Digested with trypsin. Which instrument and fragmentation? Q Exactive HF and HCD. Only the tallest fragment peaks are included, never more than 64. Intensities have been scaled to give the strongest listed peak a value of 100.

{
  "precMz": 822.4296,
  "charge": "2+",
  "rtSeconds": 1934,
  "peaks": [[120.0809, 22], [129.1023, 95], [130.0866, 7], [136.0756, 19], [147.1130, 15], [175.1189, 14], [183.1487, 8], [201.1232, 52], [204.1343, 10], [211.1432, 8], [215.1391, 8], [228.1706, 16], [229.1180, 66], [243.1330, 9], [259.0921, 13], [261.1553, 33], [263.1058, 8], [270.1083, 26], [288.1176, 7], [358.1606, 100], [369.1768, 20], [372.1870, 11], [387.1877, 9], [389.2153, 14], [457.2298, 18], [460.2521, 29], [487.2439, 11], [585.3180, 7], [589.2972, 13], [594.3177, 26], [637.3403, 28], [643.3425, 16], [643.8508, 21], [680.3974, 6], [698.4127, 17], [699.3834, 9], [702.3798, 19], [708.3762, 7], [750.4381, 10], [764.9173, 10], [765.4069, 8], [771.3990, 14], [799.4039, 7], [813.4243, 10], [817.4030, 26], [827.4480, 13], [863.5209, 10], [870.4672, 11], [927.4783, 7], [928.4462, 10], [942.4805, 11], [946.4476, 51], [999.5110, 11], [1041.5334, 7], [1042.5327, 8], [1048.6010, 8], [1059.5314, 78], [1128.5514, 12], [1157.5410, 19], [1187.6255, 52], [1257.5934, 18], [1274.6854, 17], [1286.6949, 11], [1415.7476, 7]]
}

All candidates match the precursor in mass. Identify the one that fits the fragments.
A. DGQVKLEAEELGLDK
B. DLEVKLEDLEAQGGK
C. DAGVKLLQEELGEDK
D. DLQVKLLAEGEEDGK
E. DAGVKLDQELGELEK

Answer: B, DLEVKLEDLEAQGGK. b and y ion matches: 2 for A, 24 for B, 2 for C, 6 for D and 2 for E.

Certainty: confident
Annotated peaks: {"y1-H2O": 129.10, "y1-NH3": 130.09, "y1": 147.11, "a2": 201.12, "y2": 204.13, "internal LE-CO": 215.14, "internal VK": 228.17, "b2": 229.12, "internal LE": 243.13, "y3": 261.16, "b3": 358.16, "y4-NH3": 372.19, "y4": 389.22, "b4": 457.23, "y5": 460.25, "b5": 585.32, "y6": 589.30, "y11++": 594.32, "y12++": 643.85, "b6-H2O": 680.40, "b6": 698.41, "y7": 702.38, "y13++": 708.38, "y14++": 764.92, "y8-H2O": 799.40, "parent-H2O++": 813.42, "y8": 817.40, "b7": 827.45, "y9-H2O": 928.45, "b8": 942.48, "y9": 946.45, "y10-H2O": 1041.53, "y10-H2O M+1": 1042.53, "y10": 1059.53, "y11": 1187.63, "y12": 1286.69, "y13": 1415.75}